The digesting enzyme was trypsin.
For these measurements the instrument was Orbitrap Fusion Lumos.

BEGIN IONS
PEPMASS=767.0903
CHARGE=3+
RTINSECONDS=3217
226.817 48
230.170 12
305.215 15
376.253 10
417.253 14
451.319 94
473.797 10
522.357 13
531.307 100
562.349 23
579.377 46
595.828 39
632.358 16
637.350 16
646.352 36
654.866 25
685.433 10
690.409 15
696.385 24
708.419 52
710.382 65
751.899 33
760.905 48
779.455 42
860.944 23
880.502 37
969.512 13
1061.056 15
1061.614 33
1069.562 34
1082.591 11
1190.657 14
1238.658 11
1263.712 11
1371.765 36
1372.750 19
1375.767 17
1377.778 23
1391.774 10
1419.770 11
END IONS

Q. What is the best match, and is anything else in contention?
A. [TMTpro]-RQLMLDETQTAEQK[TMTpro]
Certainty: very strong
Lower-ranked matches: none close

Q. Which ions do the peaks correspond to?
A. y1 at 451.319; y2 at 579.377; y3 at 708.419; y4 at 779.455; y5 at 880.502; y8 at 1238.658; b4^2+ at 417.253; b5^2+ at 473.797; b6 at 1061.614; b6^2+ at 531.307; b7 at 1190.657; b7^2+ at 595.828; b8^2+ at 646.352; b9^2+ at 710.382; b10^2+ at 760.905; b12^2+ at 860.944; y2-NH3 at 562.349; y3-H2O at 690.409; b3-NH3 at 685.433; b8-H2O^2+ at 637.350; b10-H2O^2+ at 751.899; whole tag at 305.215

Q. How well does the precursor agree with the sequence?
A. Calc. m/z 767.0906, error -0.3 ppm.

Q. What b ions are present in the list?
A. b4, b5, b6, b7, b8, b9, b10 and b12.

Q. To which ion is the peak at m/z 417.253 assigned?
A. m/z 417.253, ion b4^2+, the first 4 residues (RQLM), charge 2+.

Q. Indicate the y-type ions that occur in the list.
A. y1, y2, y3, y4, y5 and y8.